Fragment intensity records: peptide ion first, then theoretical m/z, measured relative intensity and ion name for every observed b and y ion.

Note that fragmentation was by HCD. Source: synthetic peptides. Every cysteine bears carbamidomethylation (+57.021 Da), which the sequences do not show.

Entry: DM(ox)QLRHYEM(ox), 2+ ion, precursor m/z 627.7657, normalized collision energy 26
166.05 ... 24 = y1
263.07 ... 9 = b2
295.10 ... 17 = y2
391.13 ... 10 = b3
399.19 ... 5 = b6++
458.16 ... 17 = y3
480.72 ... 15 = b7++
496.73 ... 9 = y7++
504.21 ... 3 = b4
545.24 ... 100 = b8++
570.25 ... 44 = y8++
595.22 ... 14 = y4
660.31 ... 14 = b5
751.32 ... 15 = y5
797.37 ... 24 = b6
864.40 ... 9 = y6
960.44 ... 21 = b7
992.46 ... 11 = y7
1089.48 ... 9 = b8

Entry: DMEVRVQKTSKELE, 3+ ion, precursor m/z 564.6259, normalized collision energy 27
148.06 ... 38 = y1
247.07 ... 18 = b2
261.14 ... 5 = y2
376.12 ... 8 = b3
544.28 ... 4 = b9++
605.31 ... 3 = y5
609.35 ... 10 = y10++
651.85 ... 4 = b11++
658.88 ... 35 = y11++
706.36 ... 8 = y6
716.37 ... 6 = b12++
723.40 ... 100 = y12++
772.91 ... 58 = b13++
834.46 ... 4 = y7
858.41 ... 4 = b7

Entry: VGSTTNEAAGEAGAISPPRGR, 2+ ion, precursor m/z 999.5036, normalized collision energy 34
175.12 ... 30 = y1
232.14 ... 33 = y2
244.13 ... 15 = b3
491.28 ... 25 = y10++
582.35 ... 28 = y5
619.83 ... 18 = y13++
655.35 ... 100 = y14++
669.38 ... 31 = y6
719.87 ... 22 = y15++
827.42 ... 29 = y17++
949.97 ... 22 = y20++
981.56 ... 53 = y10
1238.66 ... 33 = y13
1841.91 ... 25 = y19

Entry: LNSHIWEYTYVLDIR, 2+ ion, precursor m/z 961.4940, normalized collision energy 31
175.12 ... 8 = y1
288.20 ... 53 = y2
452.23 ... 43 = b4
565.31 ... 41 = b5
751.39 ... 10 = b6
804.41 ... 12 = y12++
847.93 ... 5 = y13++
879.49 ... 13 = y7
880.43 ... 11 = b7
904.95 ... 5 = y14++
1042.56 ... 23 = y8
1171.60 ... 30 = y9
1357.68 ... 100 = y10
1470.76 ... 30 = y11

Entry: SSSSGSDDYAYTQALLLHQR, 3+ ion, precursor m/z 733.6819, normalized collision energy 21
175.07 ... 53 = b2
175.12 ... 2 = y1
262.10 ... 7 = b3
303.18 ... 5 = y2
333.71 ... 2 = y5++
349.14 ... 8 = b4
406.16 ... 6 = b5
440.24 ... 8 = y3
489.80 ... 1 = y8++
493.19 ... 3 = b6
540.32 ... 4 = y9++
553.32 ... 7 = y4
608.22 ... 3 = b7
621.85 ... 7 = y10++
657.37 ... 13 = y11++
666.40 ... 6 = y5
723.24 ... 2 = b8
738.90 ... 16 = y12++
779.49 ... 3 = y6
796.41 ... 20 = y13++
850.53 ... 3 = y7
853.93 ... 33 = y14++
886.31 ... 1 = b9
897.44 ... 44 = y15++
925.96 ... 100 = y16++
969.47 ... 75 = y17++
978.58 ... 1 = y8
1012.99 ... 73 = y18++
1056.50 ... 1 = y19++
1079.63 ... 2 = y9
1242.70 ... 1 = y10

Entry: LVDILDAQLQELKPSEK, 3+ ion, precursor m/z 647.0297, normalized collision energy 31
147.11 ... 6 = y1
213.16 ... 40 = b2
276.16 ... 3 = y2
328.19 ... 49 = b3
363.19 ... 3 = y3
441.27 ... 9 = b4
460.24 ... 56 = y4
479.76 ... 1 = y8++
536.31 ... 3 = y9++
554.35 ... 1 = b5
588.34 ... 16 = y5
600.34 ... 5 = y10++
635.85 ... 19 = y11++
693.37 ... 35 = y12++
701.42 ... 8 = y6
740.42 ... 1 = b7
740.42 ... 1 = b13++
749.91 ... 59 = y13++
806.45 ... 19 = y14++
830.46 ... 11 = y7
863.96 ... 100 = y15++
868.48 ... 2 = b8
913.50 ... 15 = y16++
958.52 ... 16 = y8
1071.60 ... 16 = y9
1199.66 ... 6 = y10
1270.70 ... 5 = y11
1385.73 ... 7 = y12
1498.81 ... 2 = y13

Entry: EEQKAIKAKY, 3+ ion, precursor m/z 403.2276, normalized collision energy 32
182.08 ... 63 = y1
255.16 ... 6 = y4++
259.09 ... 6 = b2
310.18 ... 68 = y2
311.70 ... 9 = y5++
347.22 ... 11 = y6++
381.21 ... 63 = y3
411.27 ... 13 = y7++
509.31 ... 100 = y4
513.80 ... 46 = b9++
515.25 ... 4 = b4
586.28 ... 13 = b5
622.39 ... 26 = y5
693.43 ... 23 = y6
821.52 ... 7 = y7

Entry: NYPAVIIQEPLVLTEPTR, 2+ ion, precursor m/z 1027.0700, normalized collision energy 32
175.12 ... 6 = y1
278.11 ... 26 = b2
373.22 ... 29 = y3
375.17 ... 20 = b3
446.20 ... 16 = b4
502.26 ... 7 = y4
545.27 ... 31 = b5
603.31 ... 12 = y5
658.36 ... 18 = b6
716.39 ... 23 = y6
771.44 ... 6 = b7
815.46 ... 6 = y7
888.52 ... 6 = y16++
928.55 ... 3 = y8
1025.60 ... 100 = y9
1154.64 ... 42 = y10
1282.70 ... 71 = y11
1395.78 ... 86 = y12
1508.87 ... 66 = y13
1607.94 ... 14 = y14
1678.97 ... 6 = y15
1776.03 ... 10 = y16

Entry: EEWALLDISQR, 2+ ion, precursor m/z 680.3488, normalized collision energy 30
175.12 ... 31 = y1
259.09 ... 26 = b2
303.18 ... 4 = y2
390.21 ... 27 = y3
445.17 ... 19 = b3
503.29 ... 37 = y4
516.21 ... 19 = b4
618.32 ... 63 = y5
629.29 ... 12 = b5
731.40 ... 100 = y6
844.49 ... 69 = y7
915.53 ... 49 = y8
1101.61 ... 15 = y9

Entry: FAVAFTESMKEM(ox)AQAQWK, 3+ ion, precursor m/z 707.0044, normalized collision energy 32
147.11 ... 36 = y1
219.11 ... 100 = b2
318.18 ... 30 = b3
333.19 ... 25 = y2
389.22 ... 10 = b4
461.25 ... 8 = y3
532.29 ... 11 = y4
536.29 ... 6 = b5
568.28 ... 12 = y9++
660.35 ... 8 = y5
677.32 ... 19 = y11++
731.38 ... 11 = y6
741.84 ... 7 = y12++
792.36 ... 21 = y13++
865.90 ... 24 = y14++
878.42 ... 7 = y7
901.42 ... 23 = y15++
950.95 ... 13 = y16++
986.47 ... 7 = y17++
1007.46 ... 13 = y8
1135.56 ... 9 = y9
1353.63 ... 4 = y11